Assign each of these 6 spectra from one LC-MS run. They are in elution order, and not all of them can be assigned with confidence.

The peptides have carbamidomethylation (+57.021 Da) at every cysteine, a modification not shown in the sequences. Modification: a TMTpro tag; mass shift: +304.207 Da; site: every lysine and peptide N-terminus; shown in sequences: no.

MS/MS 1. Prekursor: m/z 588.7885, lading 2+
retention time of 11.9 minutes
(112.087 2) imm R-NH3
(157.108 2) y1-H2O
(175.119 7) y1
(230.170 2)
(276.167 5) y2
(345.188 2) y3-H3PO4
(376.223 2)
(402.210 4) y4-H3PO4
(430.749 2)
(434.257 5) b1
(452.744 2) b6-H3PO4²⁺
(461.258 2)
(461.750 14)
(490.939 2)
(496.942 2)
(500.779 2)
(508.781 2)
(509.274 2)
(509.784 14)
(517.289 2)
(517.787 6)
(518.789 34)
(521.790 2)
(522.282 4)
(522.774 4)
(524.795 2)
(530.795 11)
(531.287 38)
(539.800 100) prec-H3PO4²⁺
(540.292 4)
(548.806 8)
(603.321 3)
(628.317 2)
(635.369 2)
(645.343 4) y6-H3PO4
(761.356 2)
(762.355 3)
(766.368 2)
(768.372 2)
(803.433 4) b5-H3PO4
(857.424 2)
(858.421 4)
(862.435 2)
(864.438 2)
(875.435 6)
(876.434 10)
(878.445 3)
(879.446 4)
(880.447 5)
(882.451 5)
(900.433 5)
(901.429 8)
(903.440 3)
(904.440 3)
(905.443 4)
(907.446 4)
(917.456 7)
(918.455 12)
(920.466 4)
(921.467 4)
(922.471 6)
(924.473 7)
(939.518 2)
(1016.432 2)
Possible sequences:
1. ESRGS(ph)TR, probable, 90%
Error: +0.3 ppm | Bonds covered: 3 of 6

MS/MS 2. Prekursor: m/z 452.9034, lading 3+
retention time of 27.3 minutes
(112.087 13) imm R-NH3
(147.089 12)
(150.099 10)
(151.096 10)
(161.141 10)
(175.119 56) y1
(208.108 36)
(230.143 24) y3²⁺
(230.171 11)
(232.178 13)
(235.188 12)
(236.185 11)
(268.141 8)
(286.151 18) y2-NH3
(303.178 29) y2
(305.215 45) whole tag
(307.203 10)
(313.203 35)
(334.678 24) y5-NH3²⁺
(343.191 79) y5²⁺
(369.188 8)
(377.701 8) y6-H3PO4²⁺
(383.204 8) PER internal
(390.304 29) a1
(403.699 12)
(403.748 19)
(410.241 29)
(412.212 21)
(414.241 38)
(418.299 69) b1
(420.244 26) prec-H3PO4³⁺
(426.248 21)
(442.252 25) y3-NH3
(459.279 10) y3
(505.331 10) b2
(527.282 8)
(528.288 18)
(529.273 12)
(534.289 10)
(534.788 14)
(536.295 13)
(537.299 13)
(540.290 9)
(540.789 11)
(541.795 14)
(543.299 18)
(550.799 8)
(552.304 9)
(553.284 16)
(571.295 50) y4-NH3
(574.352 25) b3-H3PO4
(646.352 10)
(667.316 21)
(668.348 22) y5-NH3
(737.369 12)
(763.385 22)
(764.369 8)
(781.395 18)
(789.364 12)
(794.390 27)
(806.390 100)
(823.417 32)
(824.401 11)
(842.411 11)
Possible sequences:
1. LSS(ph)PERQR, secure, 99%
Error: +0.0 ppm | Bonds covered: 6 of 7

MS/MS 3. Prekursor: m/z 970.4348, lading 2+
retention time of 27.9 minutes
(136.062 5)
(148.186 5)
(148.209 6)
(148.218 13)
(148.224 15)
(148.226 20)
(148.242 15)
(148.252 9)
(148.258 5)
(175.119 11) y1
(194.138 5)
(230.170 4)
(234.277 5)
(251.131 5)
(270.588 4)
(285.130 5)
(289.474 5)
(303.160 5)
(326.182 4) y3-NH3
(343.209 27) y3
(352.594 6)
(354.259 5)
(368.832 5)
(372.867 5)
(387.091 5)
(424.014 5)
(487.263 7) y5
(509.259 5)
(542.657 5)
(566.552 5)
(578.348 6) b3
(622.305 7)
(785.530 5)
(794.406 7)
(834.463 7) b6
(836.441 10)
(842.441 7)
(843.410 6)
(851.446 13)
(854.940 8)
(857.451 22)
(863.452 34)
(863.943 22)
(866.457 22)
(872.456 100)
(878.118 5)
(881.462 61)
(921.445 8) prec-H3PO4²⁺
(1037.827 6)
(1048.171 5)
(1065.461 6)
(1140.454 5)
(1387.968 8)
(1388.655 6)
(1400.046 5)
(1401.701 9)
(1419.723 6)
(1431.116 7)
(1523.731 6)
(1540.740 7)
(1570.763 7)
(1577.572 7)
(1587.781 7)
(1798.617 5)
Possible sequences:
1. SSVQGAS(ph)S(ph)REGSPAR, uncertain, 45%
2. SSVQGAS(ph)SREGS(ph)PAR, outside chance, 20%
3. SSVQGASS(ph)REGS(ph)PAR, outside chance, 20%
The fragments leave the site open.

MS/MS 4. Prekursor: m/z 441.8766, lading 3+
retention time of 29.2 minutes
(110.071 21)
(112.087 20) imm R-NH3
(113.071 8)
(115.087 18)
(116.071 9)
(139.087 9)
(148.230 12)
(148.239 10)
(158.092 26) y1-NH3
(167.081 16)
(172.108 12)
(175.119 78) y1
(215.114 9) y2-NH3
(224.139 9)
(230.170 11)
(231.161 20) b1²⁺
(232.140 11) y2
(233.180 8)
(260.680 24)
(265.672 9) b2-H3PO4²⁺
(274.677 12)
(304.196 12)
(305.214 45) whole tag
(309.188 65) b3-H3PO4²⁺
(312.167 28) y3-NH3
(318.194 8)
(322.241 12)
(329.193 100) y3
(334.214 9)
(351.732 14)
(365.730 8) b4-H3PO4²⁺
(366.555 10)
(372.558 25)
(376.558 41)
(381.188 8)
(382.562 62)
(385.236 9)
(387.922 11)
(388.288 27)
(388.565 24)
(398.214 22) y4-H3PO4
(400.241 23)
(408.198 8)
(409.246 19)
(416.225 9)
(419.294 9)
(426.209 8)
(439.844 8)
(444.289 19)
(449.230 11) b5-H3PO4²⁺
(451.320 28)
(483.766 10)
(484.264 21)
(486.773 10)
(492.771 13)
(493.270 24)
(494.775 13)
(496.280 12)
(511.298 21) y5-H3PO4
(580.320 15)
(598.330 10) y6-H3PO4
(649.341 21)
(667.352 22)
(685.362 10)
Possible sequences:
1. RS(ph)SLS(ph)PGR, favoured, 75%
2. RSS(ph)LS(ph)PGR, outside chance, 25%
The fragments leave the site open.

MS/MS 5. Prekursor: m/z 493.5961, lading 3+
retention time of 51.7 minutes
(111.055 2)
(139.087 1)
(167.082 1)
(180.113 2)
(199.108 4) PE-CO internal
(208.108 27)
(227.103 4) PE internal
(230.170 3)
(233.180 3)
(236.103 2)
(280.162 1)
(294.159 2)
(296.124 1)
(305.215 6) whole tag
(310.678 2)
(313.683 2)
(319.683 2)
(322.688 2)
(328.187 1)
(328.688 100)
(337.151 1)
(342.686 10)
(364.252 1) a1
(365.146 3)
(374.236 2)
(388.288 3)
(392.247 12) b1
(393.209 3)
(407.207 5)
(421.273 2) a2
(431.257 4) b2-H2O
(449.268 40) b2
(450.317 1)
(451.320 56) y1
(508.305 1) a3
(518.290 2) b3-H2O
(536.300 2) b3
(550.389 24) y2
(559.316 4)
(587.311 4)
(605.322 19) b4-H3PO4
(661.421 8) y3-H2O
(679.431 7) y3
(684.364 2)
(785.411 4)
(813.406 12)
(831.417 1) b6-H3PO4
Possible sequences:
1. SGSS(ph)PEVK, secure, 98%
Error: -0.7 ppm | Bonds covered: 6 of 7

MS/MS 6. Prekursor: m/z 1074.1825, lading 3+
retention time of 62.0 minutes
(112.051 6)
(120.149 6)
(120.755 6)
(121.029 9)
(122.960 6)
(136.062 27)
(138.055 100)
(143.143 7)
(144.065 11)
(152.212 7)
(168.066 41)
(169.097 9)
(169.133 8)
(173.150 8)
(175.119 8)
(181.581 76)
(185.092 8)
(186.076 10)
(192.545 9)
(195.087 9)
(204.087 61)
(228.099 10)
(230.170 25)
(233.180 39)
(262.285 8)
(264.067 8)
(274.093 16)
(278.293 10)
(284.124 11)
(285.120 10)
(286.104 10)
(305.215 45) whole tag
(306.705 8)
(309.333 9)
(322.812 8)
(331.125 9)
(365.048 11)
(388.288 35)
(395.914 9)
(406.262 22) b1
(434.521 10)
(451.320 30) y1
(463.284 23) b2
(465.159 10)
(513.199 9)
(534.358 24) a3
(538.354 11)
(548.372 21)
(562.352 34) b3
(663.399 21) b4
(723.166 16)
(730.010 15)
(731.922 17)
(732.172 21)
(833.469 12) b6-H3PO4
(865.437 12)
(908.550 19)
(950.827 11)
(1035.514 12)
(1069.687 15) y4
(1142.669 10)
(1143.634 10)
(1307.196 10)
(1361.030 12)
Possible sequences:
1. TGVTS(ph)TSDSEEEGDDQEGEKK, uncertain, 40%
2. TGVTST(ph)SDSEEEGDDQEGEKK, outside chance, 20%
3. TGVTSTS(ph)DSEEEGDDQEGEKK, outside chance, 15%
4. TGVTSTSDS(ph)EEEGDDQEGEKK, outside chance, 15%
The fragments leave the site open.

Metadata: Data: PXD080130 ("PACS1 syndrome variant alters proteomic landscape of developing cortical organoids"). The analysed material came from Homo sapiens. The sample: material: cortical organoids. Digestion of the proteins employed trypsin. The spectra come from Orbitrap Fusion Lumos, and fragmentation was by HCD.